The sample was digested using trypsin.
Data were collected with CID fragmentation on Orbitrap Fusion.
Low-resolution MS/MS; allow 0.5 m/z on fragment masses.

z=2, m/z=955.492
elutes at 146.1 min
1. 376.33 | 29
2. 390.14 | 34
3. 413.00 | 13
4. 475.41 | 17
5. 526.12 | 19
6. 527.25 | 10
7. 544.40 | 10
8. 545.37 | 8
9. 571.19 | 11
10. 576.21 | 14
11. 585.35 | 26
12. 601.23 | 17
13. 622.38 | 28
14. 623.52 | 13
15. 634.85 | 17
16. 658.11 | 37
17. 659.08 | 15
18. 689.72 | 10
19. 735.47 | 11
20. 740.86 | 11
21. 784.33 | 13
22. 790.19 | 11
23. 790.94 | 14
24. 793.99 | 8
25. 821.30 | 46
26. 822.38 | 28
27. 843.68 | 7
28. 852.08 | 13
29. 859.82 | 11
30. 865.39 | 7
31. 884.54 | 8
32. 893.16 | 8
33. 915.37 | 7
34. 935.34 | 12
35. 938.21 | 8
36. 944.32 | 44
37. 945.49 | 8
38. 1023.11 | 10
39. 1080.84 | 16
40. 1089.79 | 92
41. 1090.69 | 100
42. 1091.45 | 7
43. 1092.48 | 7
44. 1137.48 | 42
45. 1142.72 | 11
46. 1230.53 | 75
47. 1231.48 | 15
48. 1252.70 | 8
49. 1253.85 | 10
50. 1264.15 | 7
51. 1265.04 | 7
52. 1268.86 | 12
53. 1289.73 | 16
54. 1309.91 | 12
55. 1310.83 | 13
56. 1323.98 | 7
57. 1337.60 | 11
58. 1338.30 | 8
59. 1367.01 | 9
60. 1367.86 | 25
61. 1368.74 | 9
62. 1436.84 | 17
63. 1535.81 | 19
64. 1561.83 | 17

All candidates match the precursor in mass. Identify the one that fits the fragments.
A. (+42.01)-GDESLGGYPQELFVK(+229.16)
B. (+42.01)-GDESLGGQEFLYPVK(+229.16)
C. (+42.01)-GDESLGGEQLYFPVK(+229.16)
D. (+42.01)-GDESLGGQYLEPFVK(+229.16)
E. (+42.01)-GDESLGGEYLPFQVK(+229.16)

(+42.01)-GDESLGGYPQELFVK(+229.16) (A).

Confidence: confident, 99%
Peak assignments:
y1	376.33
b4-18	413.00
y2	475.41
b5-18	526.12
b5	544.40
b6	601.23
y3	622.38
y3 M+1	623.52
b7	658.11
b7 M+1	659.08
y4	735.47
b8	821.30
b8 M+1	822.38
y7	1089.79
y8	1252.70
y9	1309.91